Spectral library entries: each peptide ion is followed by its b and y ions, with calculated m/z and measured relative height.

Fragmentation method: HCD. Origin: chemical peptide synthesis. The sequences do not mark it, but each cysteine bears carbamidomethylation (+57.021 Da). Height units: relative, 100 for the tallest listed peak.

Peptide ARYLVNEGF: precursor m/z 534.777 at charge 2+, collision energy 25
(166.086, 83) = y1,
(223.108, 76) = y2,
(228.146, 5) = b2,
(352.150, 11) = y3,
(359.206, 4) = b6^2,
(391.209, 3) = b3,
(423.727, 16) = b7^2,
(452.238, 14) = b8^2,
(466.193, 15) = y4,
(504.293, 28) = b4,
(565.262, 5) = y5,
(603.361, 77) = b5,
(717.404, 61) = b6,
(841.409, 1) = y7,
(846.447, 100) = b7,
(903.468, 92) = b8

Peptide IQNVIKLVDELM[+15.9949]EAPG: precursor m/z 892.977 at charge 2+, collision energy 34
(173.092, 100) = y2,
(242.150, 23) = b2,
(244.129, 8) = y3,
(356.193, 20) = b3,
(455.261, 23) = b4,
(568.345, 10) = b5,
(576.835, 5) = b10^2,
(633.377, 3) = b11^2,
(696.440, 3) = b6,
(706.895, 1) = b12^2,
(809.524, 8) = b7,
(908.593, 9) = b8,
(1023.620, 6) = b9,
(1152.662, 8) = b10,
(1265.746, 5) = b11,
(1541.824, 1) = b13,
(1612.861, 2) = b14

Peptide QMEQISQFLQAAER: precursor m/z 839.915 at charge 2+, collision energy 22
(175.119, 17) = y1,
(260.106, 11) = b2,
(304.162, 12) = y2,
(375.199, 19) = y3,
(389.149, 16) = b3,
(446.236, 33) = y4,
(517.208, 14) = b4,
(574.294, 32) = y5,
(630.292, 27) = b5,
(645.844, 6) = y11^2,
(687.378, 22) = y6,
(710.365, 7) = y12^2,
(717.324, 5) = b6,
(775.885, 4) = y13^2,
(834.447, 34) = y7,
(845.382, 7) = b7,
(962.505, 20) = y8,
(992.451, 7) = b8,
(1049.537, 100) = y9,
(1105.535, 7) = b9,
(1162.621, 24) = y10,
(1290.680, 13) = y11,
(1304.630, 6) = b11,
(1375.667, 2) = b12,
(1419.723, 16) = y12,
(1504.710, 1) = b13

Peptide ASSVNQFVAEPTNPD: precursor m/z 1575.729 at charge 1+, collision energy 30
(231.098, 42) = y2,
(345.140, 18) = y3,
(543.241, 100) = y5,
(587.278, 14) = b6,
(672.284, 22) = y6,
(734.347, 40) = b7,
(833.415, 20) = b8,
(904.452, 19) = b9,
(1033.495, 20) = b10

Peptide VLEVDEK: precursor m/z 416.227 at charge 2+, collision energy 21
(213.160, 36) = b2,
(276.155, 10) = y2,
(342.202, 4) = b3,
(366.692, 5) = y6^2,
(391.182, 4) = y3,
(490.251, 11) = y4,
(556.298, 2) = b5,
(619.293, 100) = y5,
(732.377, 32) = y6

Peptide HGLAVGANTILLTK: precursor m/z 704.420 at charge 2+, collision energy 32
(147.113, 21) = y1,
(195.088, 100) = b2,
(248.160, 58) = y2,
(303.672, 2) = b7^2,
(308.172, 54) = b3,
(360.693, 2) = b8^2,
(361.245, 33) = y3,
(379.209, 56) = b4,
(411.217, 41) = b9^2,
(467.759, 16) = b10^2,
(474.329, 38) = y4,
(478.277, 44) = b5,
(524.301, 9) = b11^2,
(535.299, 9) = b6,
(587.413, 7) = y5,
(606.336, 10) = b7,
(631.367, 2) = b13^2,
(688.460, 5) = y6,
(720.379, 12) = b8,
(802.503, 7) = y7,
(821.426, 36) = b9,
(873.540, 6) = y8,
(930.562, 50) = y9,
(934.510, 37) = b10,
(1029.630, 32) = y10,
(1047.595, 42) = b11,
(1100.667, 31) = y11,
(1160.679, 15) = b12,
(1213.751, 21) = y12,
(1261.726, 3) = b13,
(1270.773, 27) = y13

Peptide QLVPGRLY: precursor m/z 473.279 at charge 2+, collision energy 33
(182.081, 6) = y1,
(242.150, 12) = b2,
(303.174, 23) = y5^2,
(341.218, 7) = b3,
(382.742, 2) = b7^2,
(451.266, 1) = y3,
(508.288, 9) = y4,
(605.341, 100) = y5,
(704.409, 29) = y6,
(817.493, 3) = y7